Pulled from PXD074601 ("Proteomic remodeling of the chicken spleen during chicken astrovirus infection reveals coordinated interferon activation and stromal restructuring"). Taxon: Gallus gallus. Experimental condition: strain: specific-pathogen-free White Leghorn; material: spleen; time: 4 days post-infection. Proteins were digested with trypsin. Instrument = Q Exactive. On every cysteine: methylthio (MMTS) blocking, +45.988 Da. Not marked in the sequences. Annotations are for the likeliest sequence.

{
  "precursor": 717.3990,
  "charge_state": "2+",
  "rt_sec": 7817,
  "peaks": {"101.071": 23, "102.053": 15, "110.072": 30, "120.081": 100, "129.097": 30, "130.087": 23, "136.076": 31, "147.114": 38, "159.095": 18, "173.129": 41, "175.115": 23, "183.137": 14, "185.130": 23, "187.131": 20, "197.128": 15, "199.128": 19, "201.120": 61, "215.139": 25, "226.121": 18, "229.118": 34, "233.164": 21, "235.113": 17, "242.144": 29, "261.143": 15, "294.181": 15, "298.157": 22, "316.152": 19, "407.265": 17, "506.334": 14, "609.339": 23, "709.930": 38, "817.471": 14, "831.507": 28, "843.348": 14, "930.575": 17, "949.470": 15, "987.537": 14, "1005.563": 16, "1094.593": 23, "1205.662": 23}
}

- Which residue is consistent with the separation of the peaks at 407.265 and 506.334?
  The interval measures 99.069 and matches valine (V), residue mass 99.068.

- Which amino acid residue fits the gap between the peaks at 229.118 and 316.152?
  Spacing 87.034 -> serine (S), residue mass 87.032.

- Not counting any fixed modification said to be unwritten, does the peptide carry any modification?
  No, none.

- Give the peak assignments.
  147.114 → y1
407.265 → y3
506.334 → y4
1005.563 → y8
1205.662 → y10
229.118 → b2
316.152 → b3
130.087 → y1-NH3
987.537 → y8-H2O
201.120 → a2
101.071 → immonium Q
120.081 → immonium F

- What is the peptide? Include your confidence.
  VESLQEEIVFLK
Chance of being right: 0.99

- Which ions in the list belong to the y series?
  y1, y3, y4, y8 and y10.

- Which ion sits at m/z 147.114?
  That peak, m/z 147.114, is y1: the last residue (K), charge 1+.

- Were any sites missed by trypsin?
  It has none.